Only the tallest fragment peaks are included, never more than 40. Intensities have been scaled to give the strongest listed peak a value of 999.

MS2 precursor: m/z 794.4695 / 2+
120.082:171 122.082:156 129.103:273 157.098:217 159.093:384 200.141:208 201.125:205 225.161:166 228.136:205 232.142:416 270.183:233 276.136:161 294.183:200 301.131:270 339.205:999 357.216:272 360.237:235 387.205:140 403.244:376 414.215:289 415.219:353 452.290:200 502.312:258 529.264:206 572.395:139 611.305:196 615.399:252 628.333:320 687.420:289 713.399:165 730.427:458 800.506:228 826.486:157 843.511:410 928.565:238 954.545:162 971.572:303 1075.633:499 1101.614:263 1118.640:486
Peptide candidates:
1. GVLSIFQLDLVK[Carbamyl]GR (90%)
Modifications: carbamylation on K12 | Elemental formula: C72H122N20O20 | Precursor error: +6.3 ppm | Bonds covered: 11 of 13 | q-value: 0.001 | Measured neutral mass: 1586.924 Da | Residues whose order the peaks leave open: G1-V2, G13-R14
Fragment matches: 120.08: F immonium, 129.10: a(2)+, 157.10: b(2)+, 201.13: internal LS, 232.14: y(2)+, 270.18: b(3)+, 276.14: internal FQ, 339.21: b(4)-H2O+, 357.22: b(4)+, 403.24: y(3)+, 452.29: b(5)-H2O+, 502.31: y(4)+, 615.40: y(5)+, 713.40: y(6)-NH3+, 730.43: y(6)+, 826.49: y(7)-NH3+, 843.51: y(7)+, 954.55: y(8)-NH3+, 971.57: y(8)+, 1101.61: y(9)-NH3+, 1118.64: y(9)+

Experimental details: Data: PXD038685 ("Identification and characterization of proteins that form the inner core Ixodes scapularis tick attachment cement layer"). Species listed for the study: Ixodes scapularis and Oryctolagus cuniculus. Sample conditions: extract: urea protein extract, trypsin digest. Proteins were cut into peptides with trypsin. Spectra were acquired on Q Exactive HF.